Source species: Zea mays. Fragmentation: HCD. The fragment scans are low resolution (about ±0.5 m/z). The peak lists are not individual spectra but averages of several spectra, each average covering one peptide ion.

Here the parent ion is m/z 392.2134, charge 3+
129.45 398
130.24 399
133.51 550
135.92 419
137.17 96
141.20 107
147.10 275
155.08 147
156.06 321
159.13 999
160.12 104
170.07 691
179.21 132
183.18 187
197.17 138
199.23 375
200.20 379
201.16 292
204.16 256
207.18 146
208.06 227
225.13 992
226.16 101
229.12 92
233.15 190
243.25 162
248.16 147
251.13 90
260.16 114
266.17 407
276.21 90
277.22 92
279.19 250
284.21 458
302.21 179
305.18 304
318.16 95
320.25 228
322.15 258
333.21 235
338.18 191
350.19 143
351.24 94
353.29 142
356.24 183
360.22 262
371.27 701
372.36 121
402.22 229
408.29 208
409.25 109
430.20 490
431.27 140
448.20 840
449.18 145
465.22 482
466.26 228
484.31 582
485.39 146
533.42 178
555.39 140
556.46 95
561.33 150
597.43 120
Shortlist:
- WYDLIISHK (confidence 99%)
PTMs: none; Order not shown by the fragments: W1-Y2
Peak identities:
* 147.10 = y1
* 159.13 = imm. W
* 266.17 = y2-H2O
* 284.21 = y2
* 322.15 = a2
* 350.19 = b2
* 371.27 = y3
* 372.36 = y3 isotope
* 465.22 = b3
* 484.31 = y4
* 485.39 = y4 isotope
* 597.43 = y5